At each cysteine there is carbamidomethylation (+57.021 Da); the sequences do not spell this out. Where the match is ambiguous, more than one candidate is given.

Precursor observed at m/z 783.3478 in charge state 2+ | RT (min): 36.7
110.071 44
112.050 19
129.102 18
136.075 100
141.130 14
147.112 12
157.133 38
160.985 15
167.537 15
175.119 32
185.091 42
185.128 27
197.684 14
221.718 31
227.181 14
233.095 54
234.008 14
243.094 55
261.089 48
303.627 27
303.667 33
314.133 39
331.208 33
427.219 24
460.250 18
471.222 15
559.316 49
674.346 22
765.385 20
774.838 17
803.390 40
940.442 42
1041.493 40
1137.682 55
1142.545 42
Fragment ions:
- 175.12: y1 +R
- 331.21: y3 +VG
- 460.25: y4 +E
- 559.32: y5 +V
- 674.35: y6 +D
- 803.39: y7 +E
- 940.44: y8 +H
- 1041.49: y9 +T
- 1142.55: y10 +T
- 261.09: b2 +EM
- 233.10: a2
- 774.84: precursor-NH3²⁺
- 110.07: imm. H
- 136.08: imm. Y
Top candidate: EMYTTHEDVEVGR
ID confidence: 0.99
Modifications: none
Elemental formula: C65H100N18O25S
Calculated mass: 1564.6828 Da
Precursor error: -1.1 ppm
Matched intensity: 52%
Cleavages seen: 10 of 12
Precursor neutral mass: 1564.681 Da
Residues the ladder does not order: E1-M2, V11-G12

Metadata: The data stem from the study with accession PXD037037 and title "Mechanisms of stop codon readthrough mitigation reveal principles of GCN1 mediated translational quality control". Species listed for the study: Caenorhabditis elegans and Homo sapiens. Proteolysis: trypsin. MS/MS on Q Exactive HF, fragmentation by HCD.